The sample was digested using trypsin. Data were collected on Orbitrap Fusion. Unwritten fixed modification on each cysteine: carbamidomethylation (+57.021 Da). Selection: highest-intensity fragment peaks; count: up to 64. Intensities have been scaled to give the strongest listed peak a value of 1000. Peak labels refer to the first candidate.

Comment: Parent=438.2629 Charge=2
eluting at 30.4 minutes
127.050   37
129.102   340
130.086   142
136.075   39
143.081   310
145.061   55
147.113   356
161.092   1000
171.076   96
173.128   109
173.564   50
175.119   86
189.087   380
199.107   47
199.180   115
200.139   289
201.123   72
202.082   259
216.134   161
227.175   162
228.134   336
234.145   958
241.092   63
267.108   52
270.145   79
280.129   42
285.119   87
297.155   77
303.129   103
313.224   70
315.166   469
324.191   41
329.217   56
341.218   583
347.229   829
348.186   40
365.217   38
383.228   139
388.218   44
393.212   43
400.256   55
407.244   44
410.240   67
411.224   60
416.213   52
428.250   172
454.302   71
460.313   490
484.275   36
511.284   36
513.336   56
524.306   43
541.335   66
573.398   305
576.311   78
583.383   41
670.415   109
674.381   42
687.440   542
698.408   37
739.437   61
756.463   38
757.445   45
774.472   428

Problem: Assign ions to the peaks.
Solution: {"y(1)": 147.113, "y(2)": 234.145, "y(3)": 347.229, "y(4)": 460.313, "y(5)": 573.398, "y(6)": 687.440, "y(7)": 774.472, "b(2)": 189.087, "b(3)": 303.129, "b(4)": 416.213, "y(1)-H2O": 129.102, "y(1)-NH3": 130.086, "y(2)-H2O": 216.134, "y(3)-H2O": 329.217, "y(6)-NH3": 670.415, "y(7)-H2O": 756.463, "y(7)-NH3": 757.445, "b(2)-H2O": 171.076, "b(3)-H2O": 285.119, "b(5)-H2O": 511.284, "a(2)": 161.092, "a(4)": 388.218, "internal LS-CO": 173.128, "internal LL-CO": 199.180, "internal NL-CO": 200.139, "internal LS": 201.123, "internal SN": 202.082, "internal LL": 227.175, "internal NL": 228.134, "internal SNL-H2O": 297.155, "internal SNL": 315.166, "internal NLL": 341.218, "internal SNLL": 428.250, "internal NLLL": 454.302}

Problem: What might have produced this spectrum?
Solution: TSNLLLSK - firm, 99%

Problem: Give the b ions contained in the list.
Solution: b2, b3 and b4.

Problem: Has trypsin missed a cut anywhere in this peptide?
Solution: No, none.

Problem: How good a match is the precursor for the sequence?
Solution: Using the theoretical m/z of 438.2635, one obtains an error of -1.3 ppm.